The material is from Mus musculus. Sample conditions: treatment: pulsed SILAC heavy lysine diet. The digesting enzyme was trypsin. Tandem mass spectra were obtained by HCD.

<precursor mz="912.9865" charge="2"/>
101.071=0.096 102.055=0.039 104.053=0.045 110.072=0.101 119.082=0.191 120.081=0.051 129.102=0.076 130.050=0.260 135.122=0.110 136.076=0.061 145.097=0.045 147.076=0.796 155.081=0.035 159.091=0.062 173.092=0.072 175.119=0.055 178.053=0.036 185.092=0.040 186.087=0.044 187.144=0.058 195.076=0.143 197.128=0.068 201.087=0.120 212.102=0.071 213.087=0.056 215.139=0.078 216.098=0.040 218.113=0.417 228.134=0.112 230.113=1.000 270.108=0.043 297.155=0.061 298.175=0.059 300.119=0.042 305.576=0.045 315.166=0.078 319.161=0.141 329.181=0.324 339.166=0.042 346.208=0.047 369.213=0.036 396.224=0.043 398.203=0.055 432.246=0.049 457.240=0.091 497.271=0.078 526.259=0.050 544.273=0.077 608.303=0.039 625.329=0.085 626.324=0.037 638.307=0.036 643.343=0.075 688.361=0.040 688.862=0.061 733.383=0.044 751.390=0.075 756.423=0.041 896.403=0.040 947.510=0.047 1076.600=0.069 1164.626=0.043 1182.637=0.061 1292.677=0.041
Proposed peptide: TQVQSVIDK(+6.02)ASETLTAQ
Match confidence: very high, 99%
Modifications: a heavy SILAC label on K9; Formula: C70[13C]6H131N21O30; Theoretical neutral mass: 1823.9572 Da; Precursor mass error: +0.7 ppm; Explained intensity: 72%; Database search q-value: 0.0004; Protein: Apolipoprotein A-I (Apoa1, Q00623); Location: 248-264; Taxon: Mus musculus; Precursor neutral mass: 1823.958 Da; Residues the ladder does not order: T1-Q2, D8-A10, S11-E12
Fragment matches:
Q immonium 101.071
E immonium 102.055
y1-17 130.050
int TA-28 145.097
y1 147.076
int TA-18 155.081
int TA 173.092
int TL-28 187.144
int TL-18 197.128
y2-17 201.087
b2-18 212.102
b2-17 213.087
int TL 215.139
int QS 216.098
y2 218.113
int QV 228.134
b2 230.113
int VQS-18 297.155
int VQS 315.166
y3 319.161
b3 329.181
y4 432.246
b4 457.240
b5-18 526.259
b5 544.273
b6-18 625.329
b6 643.343
b13-18^2 688.361
b13-18^2 M+1 688.862
b7 756.423
b10 1076.600
y11-18 1164.626
y11 1182.637
b12 1292.677